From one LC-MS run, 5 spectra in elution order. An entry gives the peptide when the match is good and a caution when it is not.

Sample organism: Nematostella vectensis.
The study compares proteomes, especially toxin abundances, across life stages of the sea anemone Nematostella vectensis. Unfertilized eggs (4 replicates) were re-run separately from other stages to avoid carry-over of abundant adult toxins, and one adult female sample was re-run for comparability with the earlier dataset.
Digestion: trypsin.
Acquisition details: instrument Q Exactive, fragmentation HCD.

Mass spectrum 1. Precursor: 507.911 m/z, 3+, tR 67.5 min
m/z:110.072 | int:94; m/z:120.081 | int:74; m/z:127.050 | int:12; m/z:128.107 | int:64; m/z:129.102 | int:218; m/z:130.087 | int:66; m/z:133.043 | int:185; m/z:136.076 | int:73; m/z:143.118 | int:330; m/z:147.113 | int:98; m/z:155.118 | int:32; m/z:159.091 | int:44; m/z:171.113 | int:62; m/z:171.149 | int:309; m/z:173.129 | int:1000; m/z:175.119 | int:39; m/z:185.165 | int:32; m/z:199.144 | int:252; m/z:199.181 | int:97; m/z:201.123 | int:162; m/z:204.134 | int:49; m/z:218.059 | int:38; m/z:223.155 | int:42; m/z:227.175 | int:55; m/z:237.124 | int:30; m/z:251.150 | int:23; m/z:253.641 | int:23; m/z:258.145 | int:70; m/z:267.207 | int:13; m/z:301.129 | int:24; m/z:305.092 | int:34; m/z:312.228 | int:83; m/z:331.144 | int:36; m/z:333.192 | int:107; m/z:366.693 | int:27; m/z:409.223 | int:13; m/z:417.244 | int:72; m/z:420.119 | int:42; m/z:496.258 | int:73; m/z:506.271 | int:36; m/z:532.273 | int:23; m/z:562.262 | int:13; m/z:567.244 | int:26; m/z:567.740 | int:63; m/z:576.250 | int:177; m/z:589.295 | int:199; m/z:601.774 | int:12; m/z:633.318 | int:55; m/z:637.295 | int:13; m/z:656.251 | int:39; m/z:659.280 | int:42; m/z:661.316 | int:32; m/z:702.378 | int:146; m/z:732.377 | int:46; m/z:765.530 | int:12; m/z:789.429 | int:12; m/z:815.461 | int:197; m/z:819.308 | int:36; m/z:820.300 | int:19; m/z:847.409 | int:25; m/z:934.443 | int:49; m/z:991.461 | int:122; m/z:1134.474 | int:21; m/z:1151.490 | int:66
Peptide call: TVGIC(cam)GSDVHYWK
Confidence: 99%
Elemental formula: C68H100N18O20S
Monoisotopic mass: 1520.7082 Da
Explained intensity: 62%
Order not fixed by the main ion series: T1-V2
Fragment assignments:
m/z:110.072 | int:94 | ion:Imm-H; m/z:120.081 | int:74 | ion:unknown; m/z:127.050 | int:12 | ion:unknown; m/z:128.107 | int:64 | ion:unknown; m/z:129.102 | int:218 | ion:y1-H2O; m/z:130.087 | int:66 | ion:y1-NH3; m/z:133.043 | int:185 | ion:Imm-C(cam); m/z:136.076 | int:73 | ion:Imm-Y; m/z:143.118 | int:330 | ion:internal-GI-CO; m/z:147.113 | int:98 | ion:y1; m/z:155.118 | int:32 | ion:unknown; m/z:159.091 | int:44 | ion:Imm-W; m/z:171.113 | int:62 | ion:internal-GI; m/z:171.149 | int:309 | ion:unknown; m/z:173.129 | int:1000 | ion:a2; m/z:175.119 | int:39 | ion:unknown; m/z:185.165 | int:32 | ion:unknown; m/z:199.144 | int:252 | ion:unknown; m/z:199.181 | int:97 | ion:unknown; m/z:201.123 | int:162 | ion:b2; m/z:204.134 | int:49 | ion:unknown; m/z:218.059 | int:38 | ion:internal-C(cam)G; m/z:223.155 | int:42 | ion:unknown; m/z:227.175 | int:55 | ion:unknown; m/z:237.124 | int:30 | ion:unknown; m/z:251.150 | int:23 | ion:unknown; m/z:253.641 | int:23 | ion:unknown; m/z:258.145 | int:70 | ion:b3; m/z:267.207 | int:13 | ion:unknown; m/z:301.129 | int:24 | ion:internal-HY; m/z:305.092 | int:34 | ion:internal-C(cam)GS; m/z:312.228 | int:83 | ion:unknown; m/z:331.144 | int:36 | ion:internal-GIC(cam); m/z:333.192 | int:107 | ion:y2; m/z:366.693 | int:27 | ion:y5 2+; m/z:409.223 | int:13 | ion:unknown; m/z:417.244 | int:72 | ion:unknown; m/z:420.119 | int:42 | ion:internal-C(cam)GSD; m/z:496.258 | int:73 | ion:y3; m/z:506.271 | int:36 | ion:unknown; m/z:532.273 | int:23 | ion:unknown; m/z:562.262 | int:13 | ion:unknown; m/z:567.244 | int:26 | ion:y9-H2O 2+; m/z:567.740 | int:63 | ion:y9-NH3 2+; m/z:576.250 | int:177 | ion:y9 2+; m/z:589.295 | int:199 | ion:unknown; m/z:601.774 | int:12 | ion:unknown; m/z:633.318 | int:55 | ion:y4; m/z:637.295 | int:13 | ion:unknown; m/z:656.251 | int:39 | ion:unknown; m/z:659.280 | int:42 | ion:unknown; m/z:661.316 | int:32 | ion:unknown; m/z:702.378 | int:146 | ion:unknown; m/z:732.377 | int:46 | ion:y5; m/z:765.530 | int:12 | ion:unknown; m/z:789.429 | int:12 | ion:unknown; m/z:815.461 | int:197 | ion:unknown; m/z:819.308 | int:36 | ion:unknown; m/z:820.300 | int:19 | ion:unknown; m/z:847.409 | int:25 | ion:y6; m/z:934.443 | int:49 | ion:y7; m/z:991.461 | int:122 | ion:y8; m/z:1134.474 | int:21 | ion:y9-NH3; m/z:1151.490 | int:66 | ion:y9

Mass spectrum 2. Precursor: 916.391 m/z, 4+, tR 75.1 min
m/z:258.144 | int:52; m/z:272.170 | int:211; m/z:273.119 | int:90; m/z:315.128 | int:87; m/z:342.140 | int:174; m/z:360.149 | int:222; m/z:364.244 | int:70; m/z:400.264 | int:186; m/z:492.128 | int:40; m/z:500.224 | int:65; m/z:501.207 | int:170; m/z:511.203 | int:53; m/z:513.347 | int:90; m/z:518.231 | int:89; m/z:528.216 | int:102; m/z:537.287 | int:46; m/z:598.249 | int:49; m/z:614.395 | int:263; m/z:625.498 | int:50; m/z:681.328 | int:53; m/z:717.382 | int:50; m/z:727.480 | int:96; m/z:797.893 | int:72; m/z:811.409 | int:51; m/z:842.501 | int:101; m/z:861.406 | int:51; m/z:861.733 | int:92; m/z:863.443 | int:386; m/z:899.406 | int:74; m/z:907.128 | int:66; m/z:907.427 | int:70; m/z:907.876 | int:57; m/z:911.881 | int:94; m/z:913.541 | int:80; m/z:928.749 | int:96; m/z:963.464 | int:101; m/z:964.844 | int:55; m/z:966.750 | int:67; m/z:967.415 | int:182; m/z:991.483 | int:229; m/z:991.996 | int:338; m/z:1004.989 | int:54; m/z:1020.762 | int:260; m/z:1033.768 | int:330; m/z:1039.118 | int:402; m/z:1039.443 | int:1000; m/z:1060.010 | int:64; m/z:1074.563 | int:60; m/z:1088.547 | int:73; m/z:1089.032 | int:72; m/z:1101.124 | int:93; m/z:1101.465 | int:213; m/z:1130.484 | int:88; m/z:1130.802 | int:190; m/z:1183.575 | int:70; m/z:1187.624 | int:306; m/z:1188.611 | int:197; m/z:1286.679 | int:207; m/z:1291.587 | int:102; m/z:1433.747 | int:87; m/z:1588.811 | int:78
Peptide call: TGNSWGC(cam)DSDGC(cam)GMGHGPQ(deam)EHFVNC(cam)ADITIKPR as its M+1 isotope
Confidence: 65%
Competing matches: TGNSWGC(cam)DSDGC(cam)GMGHGPQEHFVNC(cam)ADITIKPR as its M+2 isotope (25%)
Deamidation and a 13C precursor both add about 1 Da.
Fragment assignments (first sequence):
m/z:258.144 | int:52 | ion:unknown; m/z:272.170 | int:211 | ion:y2; m/z:273.119 | int:90 | ion:b3; m/z:315.128 | int:87 | ion:unknown; m/z:342.140 | int:174 | ion:b4-H2O; m/z:360.149 | int:222 | ion:b4; m/z:364.244 | int:70 | ion:y6 2+; m/z:400.264 | int:186 | ion:y3; m/z:492.128 | int:40 | ion:unknown; m/z:500.224 | int:65 | ion:unknown; m/z:501.207 | int:170 | ion:unknown; m/z:511.203 | int:53 | ion:unknown; m/z:513.347 | int:90 | ion:y4; m/z:518.231 | int:89 | ion:unknown; m/z:528.216 | int:102 | ion:b5-H2O; m/z:537.287 | int:46 | ion:y9 2+; m/z:598.249 | int:49 | ion:unknown; m/z:614.395 | int:263 | ion:y5; m/z:625.498 | int:50 | ion:unknown; m/z:681.328 | int:53 | ion:unknown; m/z:717.382 | int:50 | ion:y12 2+; m/z:727.480 | int:96 | ion:y6; m/z:797.893 | int:72 | ion:unknown; m/z:811.409 | int:51 | ion:unknown; m/z:842.501 | int:101 | ion:y7; m/z:861.406 | int:51 | ion:y23 3+; m/z:861.733 | int:92 | ion:y23 3+ isotope; m/z:863.443 | int:386 | ion:unknown; m/z:899.406 | int:74 | ion:unknown; m/z:907.128 | int:66 | ion:unknown; m/z:907.427 | int:70 | ion:unknown; m/z:907.876 | int:57 | ion:unknown; m/z:911.881 | int:94 | ion:prec-NH3 4+; m/z:913.541 | int:80 | ion:y8; m/z:928.749 | int:96 | ion:y25 3+; m/z:963.464 | int:101 | ion:y16 2+; m/z:964.844 | int:55 | ion:unknown; m/z:966.750 | int:67 | ion:unknown; m/z:967.415 | int:182 | ion:unknown; m/z:991.483 | int:229 | ion:unknown; m/z:991.996 | int:338 | ion:y17 2+; m/z:1004.989 | int:54 | ion:unknown; m/z:1020.762 | int:260 | ion:unknown; m/z:1033.768 | int:330 | ion:unknown; m/z:1039.118 | int:402 | ion:unknown; m/z:1039.443 | int:1000 | ion:y28 3+; m/z:1060.010 | int:64 | ion:unknown; m/z:1074.563 | int:60 | ion:unknown; m/z:1088.547 | int:73 | ion:unknown; m/z:1089.032 | int:72 | ion:y19 2+; m/z:1101.124 | int:93 | ion:unknown; m/z:1101.465 | int:213 | ion:y29 3+; m/z:1130.484 | int:88 | ion:y30 3+; m/z:1130.802 | int:190 | ion:b31 3+; m/z:1183.575 | int:70 | ion:unknown; m/z:1187.624 | int:306 | ion:y10; m/z:1188.611 | int:197 | ion:unknown; m/z:1286.679 | int:207 | ion:y11; m/z:1291.587 | int:102 | ion:y23 2+; m/z:1433.747 | int:87 | ion:y12; m/z:1588.811 | int:78 | ion:unknown

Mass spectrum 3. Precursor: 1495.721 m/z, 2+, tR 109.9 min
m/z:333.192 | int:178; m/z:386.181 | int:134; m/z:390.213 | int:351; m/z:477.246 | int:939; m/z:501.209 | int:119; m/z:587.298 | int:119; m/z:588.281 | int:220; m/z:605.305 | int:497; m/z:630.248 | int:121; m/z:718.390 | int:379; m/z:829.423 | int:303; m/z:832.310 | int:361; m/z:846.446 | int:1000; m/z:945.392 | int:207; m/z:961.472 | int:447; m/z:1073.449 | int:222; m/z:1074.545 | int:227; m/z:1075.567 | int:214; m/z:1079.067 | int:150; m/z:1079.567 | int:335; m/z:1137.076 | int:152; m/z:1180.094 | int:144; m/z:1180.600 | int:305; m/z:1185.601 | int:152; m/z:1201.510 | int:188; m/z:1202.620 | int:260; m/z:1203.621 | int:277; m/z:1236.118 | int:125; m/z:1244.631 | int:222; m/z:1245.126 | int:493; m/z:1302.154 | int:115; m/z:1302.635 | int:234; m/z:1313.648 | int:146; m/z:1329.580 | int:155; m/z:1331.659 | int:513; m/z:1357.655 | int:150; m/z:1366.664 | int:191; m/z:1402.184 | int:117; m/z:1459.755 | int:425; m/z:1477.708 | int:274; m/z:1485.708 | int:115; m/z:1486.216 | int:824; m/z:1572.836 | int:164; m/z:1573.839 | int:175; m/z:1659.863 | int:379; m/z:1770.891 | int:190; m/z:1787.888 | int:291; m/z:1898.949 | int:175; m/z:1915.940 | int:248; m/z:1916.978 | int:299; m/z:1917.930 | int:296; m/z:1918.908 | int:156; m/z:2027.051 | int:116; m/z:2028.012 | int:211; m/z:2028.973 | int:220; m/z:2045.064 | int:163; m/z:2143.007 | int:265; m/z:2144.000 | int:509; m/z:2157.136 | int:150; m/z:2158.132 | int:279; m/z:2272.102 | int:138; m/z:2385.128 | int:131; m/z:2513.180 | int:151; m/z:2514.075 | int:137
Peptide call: WAQDESDLQQQSLKEQLDQLQSGWK as its M+2 isotope
Confidence: 85%
Competing matches: WAQDESDLQQQ(deam)SLKEQLDQLQSGWK as its M+1 isotope (10%)
Deamidation and a 13C precursor both add about 1 Da.
Elemental formula: C129H198N36O46
Monoisotopic mass: 2987.4261 Da
Explained intensity: 77%
Order not fixed by the main ion series: W1-Q3, S6-D7, W24-K25
Fragment assignments (first sequence):
m/z:333.192 | int:178 | ion:y2; m/z:386.181 | int:134 | ion:b3; m/z:390.213 | int:351 | ion:y3; m/z:477.246 | int:939 | ion:y4; m/z:501.209 | int:119 | ion:b4; m/z:587.298 | int:119 | ion:y5-H2O; m/z:588.281 | int:220 | ion:y5-NH3; m/z:605.305 | int:497 | ion:y5; m/z:630.248 | int:121 | ion:b5; m/z:718.390 | int:379 | ion:y6; m/z:829.423 | int:303 | ion:y7-NH3; m/z:832.310 | int:361 | ion:b7; m/z:846.446 | int:1000 | ion:y7; m/z:945.392 | int:207 | ion:b8; m/z:961.472 | int:447 | ion:y8; m/z:1073.449 | int:222 | ion:b9; m/z:1074.545 | int:227 | ion:y9; m/z:1075.567 | int:214 | ion:unknown; m/z:1079.067 | int:150 | ion:y18 2+; m/z:1079.567 | int:335 | ion:y18 2+ isotope; m/z:1137.076 | int:152 | ion:unknown; m/z:1180.094 | int:144 | ion:y20 2+; m/z:1180.600 | int:305 | ion:y20 2+ isotope; m/z:1185.601 | int:152 | ion:y10-NH3; m/z:1201.510 | int:188 | ion:b10; m/z:1202.620 | int:260 | ion:y10; m/z:1203.621 | int:277 | ion:y10 isotope; m/z:1236.118 | int:125 | ion:y21-NH3 2+; m/z:1244.631 | int:222 | ion:y21 2+; m/z:1245.126 | int:493 | ion:y21 2+ isotope; m/z:1302.154 | int:115 | ion:unknown; m/z:1302.635 | int:234 | ion:unknown; m/z:1313.648 | int:146 | ion:y11-H2O; m/z:1329.580 | int:155 | ion:b11; m/z:1331.659 | int:513 | ion:y11; m/z:1357.655 | int:150 | ion:y23-NH3 2+; m/z:1366.664 | int:191 | ion:unknown; m/z:1402.184 | int:117 | ion:unknown; m/z:1459.755 | int:425 | ion:y12; m/z:1477.708 | int:274 | ion:unknown; m/z:1485.708 | int:115 | ion:prec-H2O 2+; m/z:1486.216 | int:824 | ion:prec-NH3 2+; m/z:1572.836 | int:164 | ion:y13; m/z:1573.839 | int:175 | ion:y13 isotope; m/z:1659.863 | int:379 | ion:y14; m/z:1770.891 | int:190 | ion:y15-NH3; m/z:1787.888 | int:291 | ion:unknown; m/z:1898.949 | int:175 | ion:y16-NH3; m/z:1915.940 | int:248 | ion:unknown; m/z:1916.978 | int:299 | ion:unknown; m/z:1917.930 | int:296 | ion:unknown; m/z:1918.908 | int:156 | ion:unknown; m/z:2027.051 | int:116 | ion:unknown; m/z:2028.012 | int:211 | ion:unknown; m/z:2028.973 | int:220 | ion:unknown; m/z:2045.064 | int:163 | ion:unknown; m/z:2143.007 | int:265 | ion:b18; m/z:2144.000 | int:509 | ion:b18 isotope; m/z:2157.136 | int:150 | ion:y18; m/z:2158.132 | int:279 | ion:y18 isotope; m/z:2272.102 | int:138 | ion:unknown; m/z:2385.128 | int:131 | ion:unknown; m/z:2513.180 | int:151 | ion:unknown; m/z:2514.075 | int:137 | ion:unknown

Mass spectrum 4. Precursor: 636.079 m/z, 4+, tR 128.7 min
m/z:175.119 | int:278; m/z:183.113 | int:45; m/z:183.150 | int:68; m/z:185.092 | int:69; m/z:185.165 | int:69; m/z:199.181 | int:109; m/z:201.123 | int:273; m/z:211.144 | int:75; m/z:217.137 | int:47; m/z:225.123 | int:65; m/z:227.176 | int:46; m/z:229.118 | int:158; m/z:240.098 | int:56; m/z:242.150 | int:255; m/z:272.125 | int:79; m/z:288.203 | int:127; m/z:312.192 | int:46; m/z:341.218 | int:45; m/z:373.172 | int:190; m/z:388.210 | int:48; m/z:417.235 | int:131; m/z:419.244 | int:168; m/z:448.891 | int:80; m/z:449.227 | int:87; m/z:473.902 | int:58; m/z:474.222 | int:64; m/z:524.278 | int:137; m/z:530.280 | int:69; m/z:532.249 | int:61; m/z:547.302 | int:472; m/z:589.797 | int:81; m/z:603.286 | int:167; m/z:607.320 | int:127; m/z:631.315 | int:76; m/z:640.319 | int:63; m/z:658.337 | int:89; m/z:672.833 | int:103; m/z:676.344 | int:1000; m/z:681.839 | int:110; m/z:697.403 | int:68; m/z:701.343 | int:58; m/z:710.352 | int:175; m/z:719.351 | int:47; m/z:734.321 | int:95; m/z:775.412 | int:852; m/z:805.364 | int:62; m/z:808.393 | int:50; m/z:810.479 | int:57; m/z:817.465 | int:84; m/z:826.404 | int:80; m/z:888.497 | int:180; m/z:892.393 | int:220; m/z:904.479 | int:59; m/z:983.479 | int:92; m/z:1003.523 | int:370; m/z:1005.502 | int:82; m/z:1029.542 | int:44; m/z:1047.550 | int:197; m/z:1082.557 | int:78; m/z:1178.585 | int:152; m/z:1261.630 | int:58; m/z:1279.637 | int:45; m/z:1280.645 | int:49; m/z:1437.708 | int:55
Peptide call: LQVEHPITEMTTGVDIVEQMIR as its M+2 isotope
Confidence: 99%
Elemental formula: C109H183N29O36S2
Monoisotopic mass: 2538.2822 Da
Explained intensity: 75%
Order not fixed by the main ion series: L1-Q2, E4-H5, P6-I7, T8-E9, T12-G13
Fragment assignments:
m/z:175.119 | int:278 | ion:y1; m/z:183.113 | int:45 | ion:unknown; m/z:183.150 | int:68 | ion:internal-PI-CO; m/z:185.092 | int:69 | ion:unknown; m/z:185.165 | int:69 | ion:unknown; m/z:199.181 | int:109 | ion:unknown; m/z:201.123 | int:273 | ion:internal-VE-CO; m/z:211.144 | int:75 | ion:internal-PI; m/z:217.137 | int:47 | ion:unknown; m/z:225.123 | int:65 | ion:b2-NH3; m/z:227.176 | int:46 | ion:unknown; m/z:229.118 | int:158 | ion:internal-VE; m/z:240.098 | int:56 | ion:unknown; m/z:242.150 | int:255 | ion:b2; m/z:272.125 | int:79 | ion:internal-GVD; m/z:288.203 | int:127 | ion:y2; m/z:312.192 | int:46 | ion:internal-PIT; m/z:341.218 | int:45 | ion:b3; m/z:373.172 | int:190 | ion:internal-TGVD; m/z:388.210 | int:48 | ion:y6 2+; m/z:417.235 | int:131 | ion:unknown; m/z:419.244 | int:168 | ion:y3; m/z:448.891 | int:80 | ion:unknown; m/z:449.227 | int:87 | ion:unknown; m/z:473.902 | int:58 | ion:unknown; m/z:474.222 | int:64 | ion:unknown; m/z:524.278 | int:137 | ion:b9 2+; m/z:530.280 | int:69 | ion:y4-NH3; m/z:532.249 | int:61 | ion:unknown; m/z:547.302 | int:472 | ion:y4; m/z:589.797 | int:81 | ion:b10 2+; m/z:603.286 | int:167 | ion:unknown; m/z:607.320 | int:127 | ion:b5; m/z:631.315 | int:76 | ion:prec-NH3 4+; m/z:640.319 | int:63 | ion:b11 2+; m/z:658.337 | int:89 | ion:y5-H2O; m/z:672.833 | int:103 | ion:unknown; m/z:676.344 | int:1000 | ion:y5; m/z:681.839 | int:110 | ion:b12-H2O 2+; m/z:697.403 | int:68 | ion:unknown; m/z:701.343 | int:58 | ion:unknown; m/z:710.352 | int:175 | ion:b13-H2O 2+; m/z:719.351 | int:47 | ion:b13 2+; m/z:734.321 | int:95 | ion:unknown; m/z:775.412 | int:852 | ion:y6; m/z:805.364 | int:62 | ion:unknown; m/z:808.393 | int:50 | ion:unknown; m/z:810.479 | int:57 | ion:unknown; m/z:817.465 | int:84 | ion:b7; m/z:826.404 | int:80 | ion:b15 2+; m/z:888.497 | int:180 | ion:y7; m/z:892.393 | int:220 | ion:unknown; m/z:904.479 | int:59 | ion:unknown; m/z:983.479 | int:92 | ion:unknown; m/z:1003.523 | int:370 | ion:y8; m/z:1005.502 | int:82 | ion:unknown; m/z:1029.542 | int:44 | ion:b9-H2O; m/z:1047.550 | int:197 | ion:b9; m/z:1082.557 | int:78 | ion:unknown; m/z:1178.585 | int:152 | ion:b10; m/z:1261.630 | int:58 | ion:b11-H2O; m/z:1279.637 | int:45 | ion:b11; m/z:1280.645 | int:49 | ion:b11 isotope; m/z:1437.708 | int:55 | ion:b13

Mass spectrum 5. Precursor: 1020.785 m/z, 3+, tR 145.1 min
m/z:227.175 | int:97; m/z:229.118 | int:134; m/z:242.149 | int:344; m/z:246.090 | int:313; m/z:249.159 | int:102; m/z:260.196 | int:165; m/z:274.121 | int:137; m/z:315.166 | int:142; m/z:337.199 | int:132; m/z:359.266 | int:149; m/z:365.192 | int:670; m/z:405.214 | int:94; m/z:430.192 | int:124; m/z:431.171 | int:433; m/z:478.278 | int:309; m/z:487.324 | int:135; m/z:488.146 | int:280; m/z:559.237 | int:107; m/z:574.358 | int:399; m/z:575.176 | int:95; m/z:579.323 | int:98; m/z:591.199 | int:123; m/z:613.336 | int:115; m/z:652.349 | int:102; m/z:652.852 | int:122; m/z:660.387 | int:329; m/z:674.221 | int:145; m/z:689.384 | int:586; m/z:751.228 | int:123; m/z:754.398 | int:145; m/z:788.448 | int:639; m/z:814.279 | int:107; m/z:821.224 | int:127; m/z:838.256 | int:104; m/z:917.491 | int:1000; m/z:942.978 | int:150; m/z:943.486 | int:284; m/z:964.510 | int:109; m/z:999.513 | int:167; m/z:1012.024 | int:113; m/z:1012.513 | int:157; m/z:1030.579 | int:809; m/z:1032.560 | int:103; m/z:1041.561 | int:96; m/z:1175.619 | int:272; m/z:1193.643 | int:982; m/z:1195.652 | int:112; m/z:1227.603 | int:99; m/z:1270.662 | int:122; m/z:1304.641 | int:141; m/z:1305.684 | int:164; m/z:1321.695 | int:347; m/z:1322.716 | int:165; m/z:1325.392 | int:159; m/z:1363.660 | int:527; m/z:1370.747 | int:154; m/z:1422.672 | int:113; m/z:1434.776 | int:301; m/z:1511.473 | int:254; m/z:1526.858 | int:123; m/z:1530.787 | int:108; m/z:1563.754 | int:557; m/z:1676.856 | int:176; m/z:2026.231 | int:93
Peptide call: NMNAC(cam)C(cam)SPDC(cam)DWLLQYLEVDSQVIK as its M+2 isotope
Confidence: 99%
Elemental formula: C129H200N34O44S4
Monoisotopic mass: 3057.3341 Da
Explained intensity: 59%
Order not fixed by the main ion series: N1-M2, N3-A4, P8-D11, I24-K25
Fragment assignments:
m/z:227.175 | int:97 | ion:internal-LL; m/z:229.118 | int:134 | ion:internal-EV; m/z:242.149 | int:344 | ion:internal-LQ; m/z:246.090 | int:313 | ion:b2; m/z:249.159 | int:102 | ion:unknown; m/z:260.196 | int:165 | ion:y2; m/z:274.121 | int:137 | ion:unknown; m/z:315.166 | int:142 | ion:internal-SQV; m/z:337.199 | int:132 | ion:unknown; m/z:359.266 | int:149 | ion:y3; m/z:365.192 | int:670 | ion:unknown; m/z:405.214 | int:94 | ion:internal-LQY; m/z:430.192 | int:124 | ion:internal-VDSQ; m/z:431.171 | int:433 | ion:b4; m/z:478.278 | int:309 | ion:unknown; m/z:487.324 | int:135 | ion:y4; m/z:488.146 | int:280 | ion:internal-PDC(cam)D; m/z:559.237 | int:107 | ion:unknown; m/z:574.358 | int:399 | ion:y5; m/z:575.176 | int:95 | ion:unknown; m/z:579.323 | int:98 | ion:unknown; m/z:591.199 | int:123 | ion:b5; m/z:613.336 | int:115 | ion:unknown; m/z:652.349 | int:102 | ion:y11-H2O 2+; m/z:652.852 | int:122 | ion:y11-H2O 2+ isotope; m/z:660.387 | int:329 | ion:unknown; m/z:674.221 | int:145 | ion:internal-PDC(cam)DW; m/z:689.384 | int:586 | ion:y6; m/z:751.228 | int:123 | ion:b6; m/z:754.398 | int:145 | ion:unknown; m/z:788.448 | int:639 | ion:y7; m/z:814.279 | int:107 | ion:unknown; m/z:821.224 | int:127 | ion:b7-NH3; m/z:838.256 | int:104 | ion:b7; m/z:917.491 | int:1000 | ion:y8; m/z:942.978 | int:150 | ion:unknown; m/z:943.486 | int:284 | ion:unknown; m/z:964.510 | int:109 | ion:unknown; m/z:999.513 | int:167 | ion:unknown; m/z:1012.024 | int:113 | ion:unknown; m/z:1012.513 | int:157 | ion:unknown; m/z:1030.579 | int:809 | ion:y9; m/z:1032.560 | int:103 | ion:unknown; m/z:1041.561 | int:96 | ion:unknown; m/z:1175.619 | int:272 | ion:y10-H2O; m/z:1193.643 | int:982 | ion:y10; m/z:1195.652 | int:112 | ion:unknown; m/z:1227.603 | int:99 | ion:unknown; m/z:1270.662 | int:122 | ion:unknown; m/z:1304.641 | int:141 | ion:unknown; m/z:1305.684 | int:164 | ion:unknown; m/z:1321.695 | int:347 | ion:y11; m/z:1322.716 | int:165 | ion:unknown; m/z:1325.392 | int:159 | ion:b11; m/z:1363.660 | int:527 | ion:unknown; m/z:1370.747 | int:154 | ion:unknown; m/z:1422.672 | int:113 | ion:unknown; m/z:1434.776 | int:301 | ion:y12; m/z:1511.473 | int:254 | ion:b12; m/z:1526.858 | int:123 | ion:unknown; m/z:1530.787 | int:108 | ion:unknown; m/z:1563.754 | int:557 | ion:unknown; m/z:1676.856 | int:176 | ion:unknown; m/z:2026.231 | int:93 | ion:unknown